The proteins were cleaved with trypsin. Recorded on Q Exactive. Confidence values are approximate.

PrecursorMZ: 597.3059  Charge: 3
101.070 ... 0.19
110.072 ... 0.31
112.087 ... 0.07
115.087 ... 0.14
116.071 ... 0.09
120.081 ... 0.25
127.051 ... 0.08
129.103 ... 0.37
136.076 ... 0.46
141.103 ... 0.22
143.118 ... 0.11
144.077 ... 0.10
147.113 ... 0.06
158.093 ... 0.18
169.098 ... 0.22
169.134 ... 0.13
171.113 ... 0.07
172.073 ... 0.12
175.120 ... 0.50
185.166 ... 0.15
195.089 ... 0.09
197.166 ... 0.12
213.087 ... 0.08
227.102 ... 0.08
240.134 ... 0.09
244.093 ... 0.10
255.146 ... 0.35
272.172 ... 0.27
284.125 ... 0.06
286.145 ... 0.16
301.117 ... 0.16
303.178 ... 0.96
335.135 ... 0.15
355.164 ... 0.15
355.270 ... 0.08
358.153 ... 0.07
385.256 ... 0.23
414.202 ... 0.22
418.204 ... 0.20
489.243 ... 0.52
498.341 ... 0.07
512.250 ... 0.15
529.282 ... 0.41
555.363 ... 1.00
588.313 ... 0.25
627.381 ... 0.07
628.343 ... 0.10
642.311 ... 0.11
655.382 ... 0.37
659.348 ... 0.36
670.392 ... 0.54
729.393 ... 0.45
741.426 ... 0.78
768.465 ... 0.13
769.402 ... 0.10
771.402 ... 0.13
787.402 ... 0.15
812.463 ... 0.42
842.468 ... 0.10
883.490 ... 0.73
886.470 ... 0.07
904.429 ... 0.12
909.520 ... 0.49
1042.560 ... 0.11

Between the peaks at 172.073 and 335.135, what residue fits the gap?
The residue mass of tyrosine (Y) is 163.063, which matches the gap of 163.062.

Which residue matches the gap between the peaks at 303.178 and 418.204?
The interval measures 115.026 and matches aspartate (D), residue mass 115.027.

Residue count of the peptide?
17 residues.

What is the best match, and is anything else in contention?
1. NGYLYHGVVQAVADGAR (almost certain, 99%)

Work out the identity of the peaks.
175.120 y1 | 303.178 y3 | 418.204 y4 | 489.243 y5 | 588.313 y6 | 659.348 y7 | 787.402 y8 | 886.470 y9 | 1042.560 y11 | 172.073 b2 | 335.135 b3 | 904.429 b8 | 158.093 y1-NH3 | 286.145 y6-NH3^2 | 642.311 y7-NH3 | 769.402 y8-H2O | 144.077 a2 | 244.093 int. ADG | 358.153 int. YHG | 101.070 Q immonium | 110.072 H immonium | 112.087 R-NH3 immonium | 136.076 Y immonium

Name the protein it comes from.
Large ribosomal subunit protein uL18 (rplR, A0AA87NSZ9, Treponema medium), residues 98 to 114.